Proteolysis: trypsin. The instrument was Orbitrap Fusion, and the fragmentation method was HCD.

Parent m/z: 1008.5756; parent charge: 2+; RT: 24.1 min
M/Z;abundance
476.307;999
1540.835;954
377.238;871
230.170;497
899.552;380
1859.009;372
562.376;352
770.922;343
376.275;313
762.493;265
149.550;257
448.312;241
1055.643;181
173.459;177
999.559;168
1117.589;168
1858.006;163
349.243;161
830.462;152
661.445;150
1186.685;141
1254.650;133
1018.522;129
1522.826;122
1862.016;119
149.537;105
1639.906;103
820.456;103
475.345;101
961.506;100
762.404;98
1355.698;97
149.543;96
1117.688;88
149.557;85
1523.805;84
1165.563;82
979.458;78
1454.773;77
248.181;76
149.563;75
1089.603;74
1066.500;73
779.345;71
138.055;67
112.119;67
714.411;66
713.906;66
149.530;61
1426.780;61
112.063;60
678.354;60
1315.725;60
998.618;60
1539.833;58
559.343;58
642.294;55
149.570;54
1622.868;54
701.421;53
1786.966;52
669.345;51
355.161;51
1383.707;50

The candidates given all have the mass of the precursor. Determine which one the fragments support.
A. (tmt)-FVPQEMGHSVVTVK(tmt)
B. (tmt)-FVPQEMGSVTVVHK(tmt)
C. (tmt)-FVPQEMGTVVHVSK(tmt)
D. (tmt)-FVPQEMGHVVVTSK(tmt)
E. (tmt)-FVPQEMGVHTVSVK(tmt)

Answer: E

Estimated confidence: 0.99
Peak annotations: 230.170 is intact tag | 349.243 is a1 | 355.161 is int PQE | 376.275 is y1 | 377.238 is b1 | 448.312 is a2 | 475.345 is y2 | 476.307 is b2 | 562.376 is y3 | 642.294 is int PQEMGV | 661.445 is y4 | 669.345 is b10-H2O^2 | 678.354 is b10^2 | 701.421 is b4 | 762.404 is b12-H2O^2 | 762.493 is y5 | 770.922 is y12^2 | 820.456 is y13^2 | 830.462 is b5 | 899.552 is y6 | 961.506 is b6 | 998.618 is y7 | 999.559 is p-H2O^2 | 1018.522 is b7 | 1055.643 is y8 | 1089.603 is a8 | 1117.589 is b8 | 1186.685 is y9 | 1254.650 is b9 | 1315.725 is y10 | 1355.698 is b10 | 1426.780 is a11 | 1454.773 is b11 | 1522.826 is y12-H2O | 1540.835 is y12 | 1622.868 is b13-H2O | 1639.906 is y13